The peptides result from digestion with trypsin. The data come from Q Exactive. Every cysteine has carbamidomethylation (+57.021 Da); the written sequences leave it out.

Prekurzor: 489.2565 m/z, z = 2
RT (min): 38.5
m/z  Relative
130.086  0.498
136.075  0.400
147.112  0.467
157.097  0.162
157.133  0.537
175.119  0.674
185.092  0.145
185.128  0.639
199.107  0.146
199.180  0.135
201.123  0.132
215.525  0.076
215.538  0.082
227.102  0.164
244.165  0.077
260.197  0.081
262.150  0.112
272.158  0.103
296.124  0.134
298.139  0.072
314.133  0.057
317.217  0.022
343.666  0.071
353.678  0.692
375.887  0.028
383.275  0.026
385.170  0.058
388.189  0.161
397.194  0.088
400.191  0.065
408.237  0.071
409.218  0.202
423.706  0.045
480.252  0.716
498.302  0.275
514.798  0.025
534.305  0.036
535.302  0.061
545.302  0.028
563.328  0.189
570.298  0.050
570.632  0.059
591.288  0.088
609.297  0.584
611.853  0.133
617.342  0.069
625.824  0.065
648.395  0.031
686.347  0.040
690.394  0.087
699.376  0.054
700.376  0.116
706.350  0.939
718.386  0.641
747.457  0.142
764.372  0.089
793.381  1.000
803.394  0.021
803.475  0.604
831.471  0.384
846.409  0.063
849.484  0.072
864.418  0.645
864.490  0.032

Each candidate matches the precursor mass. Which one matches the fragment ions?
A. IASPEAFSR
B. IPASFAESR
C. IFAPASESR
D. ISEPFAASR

Answer: A (IASPEAFSR). Number of matched b and y ions: 13 for A, 5 for B, 4 for C and 5 for D.

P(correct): 0.99
Fragment ions: 175.119 -> y1, 262.150 -> y2, 409.218 -> y3, 480.252 -> y4, 609.297 -> y5, 706.350 -> y6, 353.678 -> y6²⁺, 793.381 -> y7, 397.194 -> y7²⁺, 864.418 -> y8, 185.128 -> b2, 272.158 -> b3, 803.394 -> b8, 591.288 -> y5-H2O, 388.189 -> y7-H2O²⁺, 846.409 -> y8-H2O, 423.706 -> y8-H2O²⁺, 157.133 -> a2, 244.165 -> a3, 157.097 -> int SP-CO, 185.092 -> int SP, 199.107 -> int PE-CO, 227.102 -> int PE, 296.124 -> int SPE-H2O, 298.139 -> int PEA, 314.133 -> int SPE, 385.170 -> int ASPE